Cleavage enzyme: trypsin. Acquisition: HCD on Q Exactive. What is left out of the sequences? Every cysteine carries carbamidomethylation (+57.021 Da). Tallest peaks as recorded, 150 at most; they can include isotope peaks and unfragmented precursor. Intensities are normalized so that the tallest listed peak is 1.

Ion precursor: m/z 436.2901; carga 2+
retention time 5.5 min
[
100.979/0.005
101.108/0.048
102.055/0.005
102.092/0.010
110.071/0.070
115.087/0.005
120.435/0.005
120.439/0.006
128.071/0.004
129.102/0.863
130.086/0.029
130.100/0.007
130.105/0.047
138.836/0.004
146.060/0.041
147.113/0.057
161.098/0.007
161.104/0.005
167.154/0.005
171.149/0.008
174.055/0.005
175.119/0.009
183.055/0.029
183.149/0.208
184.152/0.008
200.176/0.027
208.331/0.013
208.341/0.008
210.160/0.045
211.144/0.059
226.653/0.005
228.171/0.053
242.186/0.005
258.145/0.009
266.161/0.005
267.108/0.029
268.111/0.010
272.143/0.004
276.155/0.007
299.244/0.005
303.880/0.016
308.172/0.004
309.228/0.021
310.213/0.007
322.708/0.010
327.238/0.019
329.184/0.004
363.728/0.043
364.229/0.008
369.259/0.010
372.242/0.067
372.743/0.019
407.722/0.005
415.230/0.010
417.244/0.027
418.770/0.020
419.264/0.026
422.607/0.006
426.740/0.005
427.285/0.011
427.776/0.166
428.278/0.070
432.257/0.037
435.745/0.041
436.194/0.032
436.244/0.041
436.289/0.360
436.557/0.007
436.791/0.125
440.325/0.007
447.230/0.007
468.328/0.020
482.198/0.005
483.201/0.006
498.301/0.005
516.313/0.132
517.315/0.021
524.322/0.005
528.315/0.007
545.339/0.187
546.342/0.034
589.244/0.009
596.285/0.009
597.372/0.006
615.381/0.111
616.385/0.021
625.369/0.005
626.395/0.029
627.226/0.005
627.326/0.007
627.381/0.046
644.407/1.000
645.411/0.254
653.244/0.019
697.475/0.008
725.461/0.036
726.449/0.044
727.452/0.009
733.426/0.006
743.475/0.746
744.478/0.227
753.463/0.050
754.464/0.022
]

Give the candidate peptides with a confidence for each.
KVVIREK 99%

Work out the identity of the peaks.
* 147.113 = y1
* 276.155 = y2
* 432.257 = y3
* 545.339 = y4
* 644.407 = y5
* 322.708 = y5++
* 743.475 = y6
* 372.242 = y6++
* 228.171 = b2
* 327.238 = b3
* 440.325 = b4
* 725.461 = b6
* 129.102 = y1-H2O
* 130.086 = y1-NH3
* 258.145 = y2-H2O
* 415.230 = y3-NH3
* 528.315 = y4-NH3
* 626.395 = y5-H2O
* 627.381 = y5-NH3
* 726.449 = y6-NH3
* 363.728 = y6-NH3++
* 210.160 = b2-H2O
* 211.144 = b2-NH3
* 309.228 = b3-H2O
* 310.213 = b3-NH3
* 101.108 = a1
* 200.176 = a2
* 299.244 = a3
* 697.475 = a6
* 427.285 = p-H2O++
* 427.776 = p-NH3++
* 436.289 = p++
* 369.259 = int. VIR
* 468.328 = int. VVIR
* 498.301 = int. VIRE
* 102.055 = Imm-E
* 130.105 = y1-H2O isotope
* 364.229 = y6-NH3++ isotope
* 372.743 = y6++ isotope
* 428.278 = p-NH3++ isotope
* 436.791 = p++ isotope
* 546.342 = y4 isotope
* 645.411 = y5 isotope
* 727.452 = y6-NH3 isotope
* 744.478 = y6 isotope

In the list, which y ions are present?
y1, y2, y3, y4, y5 and y6.

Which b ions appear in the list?
b2, b3, b4 and b6.